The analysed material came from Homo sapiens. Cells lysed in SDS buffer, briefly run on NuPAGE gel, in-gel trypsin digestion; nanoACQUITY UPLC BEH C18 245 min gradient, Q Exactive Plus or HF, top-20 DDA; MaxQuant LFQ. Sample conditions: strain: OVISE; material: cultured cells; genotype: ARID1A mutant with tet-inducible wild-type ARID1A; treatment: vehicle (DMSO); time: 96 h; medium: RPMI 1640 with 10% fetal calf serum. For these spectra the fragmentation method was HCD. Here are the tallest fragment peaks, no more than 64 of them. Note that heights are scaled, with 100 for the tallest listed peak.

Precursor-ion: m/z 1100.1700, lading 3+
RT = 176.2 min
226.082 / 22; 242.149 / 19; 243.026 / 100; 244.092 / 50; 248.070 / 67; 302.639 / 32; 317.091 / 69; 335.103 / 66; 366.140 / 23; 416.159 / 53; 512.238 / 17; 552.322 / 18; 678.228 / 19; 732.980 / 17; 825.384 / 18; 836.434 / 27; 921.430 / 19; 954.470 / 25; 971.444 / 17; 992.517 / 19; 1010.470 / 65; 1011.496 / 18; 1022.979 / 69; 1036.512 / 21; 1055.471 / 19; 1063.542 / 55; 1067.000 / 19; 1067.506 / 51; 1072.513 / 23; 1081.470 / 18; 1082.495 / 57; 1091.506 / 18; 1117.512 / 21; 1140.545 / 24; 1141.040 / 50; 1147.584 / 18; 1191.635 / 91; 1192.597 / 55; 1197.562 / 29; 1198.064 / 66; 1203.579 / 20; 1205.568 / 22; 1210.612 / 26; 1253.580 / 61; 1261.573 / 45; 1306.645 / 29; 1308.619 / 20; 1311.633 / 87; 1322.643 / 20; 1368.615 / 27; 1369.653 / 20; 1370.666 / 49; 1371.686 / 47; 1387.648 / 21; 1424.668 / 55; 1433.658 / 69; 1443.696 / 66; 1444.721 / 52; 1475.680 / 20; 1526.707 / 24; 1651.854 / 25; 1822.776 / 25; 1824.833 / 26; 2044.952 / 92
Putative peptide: SC[Carbamidomethyl]SVEDVQNFLSDC[Carbamidomethyl]TIHDGAAGVHFIYTR - firm
Modified residues: carbamidomethylation on C2 and carbamidomethylation on C14 | Calculated monoisotopic mass: 3297.4819 Da | Precursor error: +1.9 ppm | Matched intensity: 41% | Backbone bonds with an ion: 16 of 28
Assignments:
ion	m/z
int(DGA)	244.092
b2	248.070
b3-H2O	317.091
b3	335.103
b4-H2O	416.159
y4	552.322
b6	678.228
y6	836.434
y8	992.517
y18++	1010.470
y9	1063.542
y19++	1067.000
y20++	1140.545
y20++ isotope	1141.040
y11	1191.635
y21++	1197.562
y21++ isotope	1198.064
y22++	1261.573
y12	1306.645
y24++	1368.615
y25-NH3++	1424.668
y13	1443.696